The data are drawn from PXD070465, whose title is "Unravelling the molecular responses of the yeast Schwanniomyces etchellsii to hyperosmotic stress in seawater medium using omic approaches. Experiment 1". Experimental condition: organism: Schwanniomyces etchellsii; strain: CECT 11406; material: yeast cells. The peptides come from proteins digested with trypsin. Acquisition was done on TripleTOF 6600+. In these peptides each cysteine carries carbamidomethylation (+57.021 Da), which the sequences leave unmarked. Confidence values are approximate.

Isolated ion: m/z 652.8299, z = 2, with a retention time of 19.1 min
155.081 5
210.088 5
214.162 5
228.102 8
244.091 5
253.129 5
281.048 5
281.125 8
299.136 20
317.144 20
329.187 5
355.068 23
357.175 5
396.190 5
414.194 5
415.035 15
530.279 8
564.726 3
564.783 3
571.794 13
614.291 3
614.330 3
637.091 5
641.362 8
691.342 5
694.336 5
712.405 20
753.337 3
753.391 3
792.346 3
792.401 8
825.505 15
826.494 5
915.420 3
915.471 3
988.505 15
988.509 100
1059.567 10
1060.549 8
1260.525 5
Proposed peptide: GSTAPVTFYYAK
Chance of being right: 90%
Modified residues: none
Calculated monoisotopic mass: 1303.6449 Da
Precursor mass error: +0.3 ppm
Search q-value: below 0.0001
Assigned peaks: 988.51 [y8+], 299.14 [b4-H2O+], 317.14 [b4+], 571.79 [y10-H2O++], 1059.57 [y9+], 228.10 [b3-H2O+], 530.28 [y9++], 792.40 [y6+], 357.18 [internal STAP], 396.19 [b5-H2O+], 414.19 [b5+], 691.34 [y5+]